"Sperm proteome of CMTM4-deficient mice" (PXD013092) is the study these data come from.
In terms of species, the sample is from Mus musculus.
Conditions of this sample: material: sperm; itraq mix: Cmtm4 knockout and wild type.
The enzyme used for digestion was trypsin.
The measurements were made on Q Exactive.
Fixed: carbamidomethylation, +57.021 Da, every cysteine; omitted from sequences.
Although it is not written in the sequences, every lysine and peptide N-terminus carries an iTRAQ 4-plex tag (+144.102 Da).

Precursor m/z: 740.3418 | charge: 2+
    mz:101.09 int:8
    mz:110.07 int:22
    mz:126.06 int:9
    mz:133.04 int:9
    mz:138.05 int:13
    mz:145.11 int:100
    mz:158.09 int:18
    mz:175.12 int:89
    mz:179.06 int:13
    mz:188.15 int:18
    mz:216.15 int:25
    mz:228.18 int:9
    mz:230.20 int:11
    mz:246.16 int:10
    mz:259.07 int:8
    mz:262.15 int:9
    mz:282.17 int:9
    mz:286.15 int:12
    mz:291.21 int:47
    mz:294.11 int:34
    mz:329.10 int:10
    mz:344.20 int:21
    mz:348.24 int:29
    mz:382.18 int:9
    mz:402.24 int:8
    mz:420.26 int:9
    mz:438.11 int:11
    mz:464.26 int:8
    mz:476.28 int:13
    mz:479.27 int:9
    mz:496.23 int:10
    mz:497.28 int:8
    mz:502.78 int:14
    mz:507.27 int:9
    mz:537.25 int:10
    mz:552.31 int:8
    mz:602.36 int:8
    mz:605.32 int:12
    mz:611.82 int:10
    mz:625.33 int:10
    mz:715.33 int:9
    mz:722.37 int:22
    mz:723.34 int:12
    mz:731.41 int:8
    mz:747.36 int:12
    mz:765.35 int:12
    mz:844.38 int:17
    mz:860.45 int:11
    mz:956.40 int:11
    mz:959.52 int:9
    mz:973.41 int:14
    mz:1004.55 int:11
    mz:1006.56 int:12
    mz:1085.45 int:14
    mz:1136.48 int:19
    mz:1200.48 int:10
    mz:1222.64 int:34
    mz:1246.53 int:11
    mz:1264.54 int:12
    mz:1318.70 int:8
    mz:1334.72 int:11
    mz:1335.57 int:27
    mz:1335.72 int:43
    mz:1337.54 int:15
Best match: AQYEEMANHSR
Assignment confidence: 99%
Modified residues: only the fixed ones; Chemical formula: C58[13C]3H94N19[15N]O21S; Calculated mass: 1478.6694 Da; Explained intensity: 41%; Backbone bonds with an ion: 7 of 10; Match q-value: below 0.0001; Protein match: Keratin, type II cytoskeletal 7 (Krt7, Q9DCV7); Position in protein: 260-270; Neutral mass: 1478.669 Da; Stretches of unproven order: M6-H9
Peak identities: 110.07 Imm-H, 145.11 intact tag, 158.09 y1-NH3+, 175.12 y1+, 188.15 a1+, 216.15 b1+, 262.15 y2+, 344.20 b2+, 382.18 y3-NH3+, 479.27 a3+, 496.23 y4-NH3+, 507.27 b3+, 715.33 y6+, 765.35 b5+, 844.38 y7+, 973.41 y8+, 1136.48 y9+, 1246.53 y10-H2O+, 1264.54 y10+